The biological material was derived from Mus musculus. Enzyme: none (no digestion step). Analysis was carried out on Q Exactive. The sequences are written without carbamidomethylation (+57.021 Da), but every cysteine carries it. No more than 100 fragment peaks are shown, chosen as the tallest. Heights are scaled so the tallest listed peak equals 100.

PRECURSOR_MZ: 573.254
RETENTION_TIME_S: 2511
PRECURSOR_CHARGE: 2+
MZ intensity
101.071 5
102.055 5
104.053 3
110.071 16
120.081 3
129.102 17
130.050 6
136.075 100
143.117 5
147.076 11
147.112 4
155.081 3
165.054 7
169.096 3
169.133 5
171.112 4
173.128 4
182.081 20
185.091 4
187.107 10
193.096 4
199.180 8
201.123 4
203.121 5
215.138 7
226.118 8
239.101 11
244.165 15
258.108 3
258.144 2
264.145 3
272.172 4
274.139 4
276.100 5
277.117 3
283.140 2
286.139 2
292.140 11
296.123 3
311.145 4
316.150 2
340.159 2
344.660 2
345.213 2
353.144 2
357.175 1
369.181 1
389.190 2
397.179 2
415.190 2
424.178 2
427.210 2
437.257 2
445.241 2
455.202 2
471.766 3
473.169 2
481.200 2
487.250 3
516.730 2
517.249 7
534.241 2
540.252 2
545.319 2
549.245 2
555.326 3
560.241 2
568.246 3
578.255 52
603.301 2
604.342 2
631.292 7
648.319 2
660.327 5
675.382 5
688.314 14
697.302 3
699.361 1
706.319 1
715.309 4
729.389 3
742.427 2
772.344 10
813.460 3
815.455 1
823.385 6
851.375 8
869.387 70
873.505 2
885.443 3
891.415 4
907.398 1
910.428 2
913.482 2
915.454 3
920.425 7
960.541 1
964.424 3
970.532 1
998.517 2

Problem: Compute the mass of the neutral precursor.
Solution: From (m/z − 1.00728) × 2 we get 1144.493 Da.

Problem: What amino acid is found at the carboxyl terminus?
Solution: It is tyrosine (Y).

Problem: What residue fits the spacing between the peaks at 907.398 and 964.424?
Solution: The spacing comes out at 57.026. That corresponds to glycine (G), residue mass 57.021.

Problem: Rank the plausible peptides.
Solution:
#1 [Acetyl]-AYPGHPGAGGGY - very strong

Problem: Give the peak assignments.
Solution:
110.071: immonium H
136.075: immonium Y
155.081: internal PG
182.081: y1
226.118: internal PGA
239.101: y2
277.117: b2
283.140: internal PGAG
292.140: internal PGH
296.123: y3
340.159: internal PGAGG
353.144: y4
389.190: internal PGHP
397.179: b8^2
424.178: y5
455.202: internal YPGH
481.200: y6
516.730: y11^2
517.249: internal PGHPGA
540.252: a5
568.246: b5
578.255: y7
715.309: y8
772.344: y9
869.387: y10
907.398: b10
964.424: b11

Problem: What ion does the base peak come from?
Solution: The ion observed at m/z 136.075 is immonium Y. It represents the immonium ion of tyrosine.

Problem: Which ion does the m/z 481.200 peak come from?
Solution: m/z: 481.200 | Ion: y6 | Description: the last 6 residues (GAGGGY), charge 1+

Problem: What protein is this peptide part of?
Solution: Sorcin (Sri, Q6P069), residues 2 to 13.

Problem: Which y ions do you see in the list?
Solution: y1, y2, y3, y4, y5, y6, y7, y8, y9, y10 and y11.